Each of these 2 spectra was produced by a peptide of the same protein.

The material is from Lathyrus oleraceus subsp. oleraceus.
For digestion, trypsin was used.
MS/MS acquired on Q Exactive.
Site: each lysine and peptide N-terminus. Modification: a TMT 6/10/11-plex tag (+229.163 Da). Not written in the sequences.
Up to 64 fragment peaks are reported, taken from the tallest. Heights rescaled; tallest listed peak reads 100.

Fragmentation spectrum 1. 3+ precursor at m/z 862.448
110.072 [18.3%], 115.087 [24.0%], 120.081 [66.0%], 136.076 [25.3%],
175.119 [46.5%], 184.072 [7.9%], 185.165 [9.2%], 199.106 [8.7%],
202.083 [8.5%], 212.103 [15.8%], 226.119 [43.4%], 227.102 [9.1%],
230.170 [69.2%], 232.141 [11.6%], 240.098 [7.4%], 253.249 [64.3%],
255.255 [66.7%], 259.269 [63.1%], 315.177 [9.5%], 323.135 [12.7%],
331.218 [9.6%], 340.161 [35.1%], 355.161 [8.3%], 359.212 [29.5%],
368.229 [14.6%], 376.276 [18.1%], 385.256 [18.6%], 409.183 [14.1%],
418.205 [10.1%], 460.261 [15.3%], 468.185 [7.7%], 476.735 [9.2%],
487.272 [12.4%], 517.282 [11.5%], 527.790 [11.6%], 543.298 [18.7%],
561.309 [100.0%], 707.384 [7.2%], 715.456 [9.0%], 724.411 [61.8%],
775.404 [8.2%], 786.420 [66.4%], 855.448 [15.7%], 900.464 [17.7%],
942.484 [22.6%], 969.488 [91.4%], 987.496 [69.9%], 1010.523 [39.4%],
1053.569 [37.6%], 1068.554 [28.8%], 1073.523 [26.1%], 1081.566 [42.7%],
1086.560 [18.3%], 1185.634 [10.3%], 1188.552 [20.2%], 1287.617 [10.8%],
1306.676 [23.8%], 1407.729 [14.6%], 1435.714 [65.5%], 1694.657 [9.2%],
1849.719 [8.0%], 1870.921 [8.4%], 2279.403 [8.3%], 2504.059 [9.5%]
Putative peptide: ETTPQNSVVIVDMSMPNQPLR 99%
Explained peaks: {"175.119": "y1", "184.072": "internal NS-H2O", "199.106": "internal TP", "202.083": "internal NS", "212.103": "internal PN", "226.119": "internal PQ", "230.170": "tag ion", "331.218": "a1", "340.161": "internal PQN", "359.212": "b1", "368.229": "y3-NH3", "385.256": "y3", "460.261": "b2", "543.298": "b3-H2O", "561.309": "b3", "707.384": "y6-NH3", "724.411": "y6", "786.420": "b5", "855.448": "y7", "900.464": "b6", "942.484": "y8", "969.488": "b7-H2O", "987.496": "b7", "1068.554": "b8-H2O", "1073.523": "y9", "1086.560": "b8", "1185.634": "b9", "1188.552": "y10", "1287.617": "y11"}

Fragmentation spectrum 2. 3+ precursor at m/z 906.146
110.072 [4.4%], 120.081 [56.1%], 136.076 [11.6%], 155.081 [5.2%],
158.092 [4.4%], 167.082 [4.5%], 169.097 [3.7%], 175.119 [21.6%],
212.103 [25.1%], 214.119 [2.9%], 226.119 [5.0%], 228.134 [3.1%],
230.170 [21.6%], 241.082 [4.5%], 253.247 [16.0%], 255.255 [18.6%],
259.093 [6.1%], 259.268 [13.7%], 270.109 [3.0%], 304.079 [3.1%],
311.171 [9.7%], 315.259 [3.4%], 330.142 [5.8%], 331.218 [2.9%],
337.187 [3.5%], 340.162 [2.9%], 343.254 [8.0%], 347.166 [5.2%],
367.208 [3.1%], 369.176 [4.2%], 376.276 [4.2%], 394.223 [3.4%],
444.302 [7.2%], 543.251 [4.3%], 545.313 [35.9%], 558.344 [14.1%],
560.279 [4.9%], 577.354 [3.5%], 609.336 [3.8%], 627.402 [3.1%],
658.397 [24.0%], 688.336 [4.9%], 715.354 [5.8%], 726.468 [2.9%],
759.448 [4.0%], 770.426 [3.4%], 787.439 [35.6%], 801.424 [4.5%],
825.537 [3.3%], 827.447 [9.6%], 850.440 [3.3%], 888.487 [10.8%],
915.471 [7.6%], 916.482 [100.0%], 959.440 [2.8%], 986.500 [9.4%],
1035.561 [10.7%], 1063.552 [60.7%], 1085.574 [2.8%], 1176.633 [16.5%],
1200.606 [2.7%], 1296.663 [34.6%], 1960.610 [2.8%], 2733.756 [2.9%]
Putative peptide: LSDIEEFILMPNVANLQNVGDR 99%
Explained peaks: {"120.081": "F immonium", "158.092": "y1-NH3", "175.119": "y1", "212.103": "internal PN", "214.119": "internal NV", "228.134": "internal NL", "230.170": "tag ion", "241.082": "internal EE-H2O", "259.093": "internal EE", "311.171": "internal PNV", "315.259": "a1", "330.142": "y3-NH3", "343.254": "b1", "347.166": "y3", "543.251": "y5-NH3", "545.313": "b3", "560.279": "y5", "609.336": "internal PNVANL", "658.397": "b4", "688.336": "y6", "759.448": "a5", "787.439": "b5", "801.424": "y7", "827.447": "y15²⁺", "888.487": "a6", "915.471": "y8", "916.482": "b6", "986.500": "y9", "1035.561": "a7", "1063.552": "b7", "1085.574": "y10", "1176.633": "b8", "1296.663": "y12"}

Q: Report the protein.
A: Clathrin heavy chain (KIW84_021066, A0A9D4Y8V1, Pisum sativum).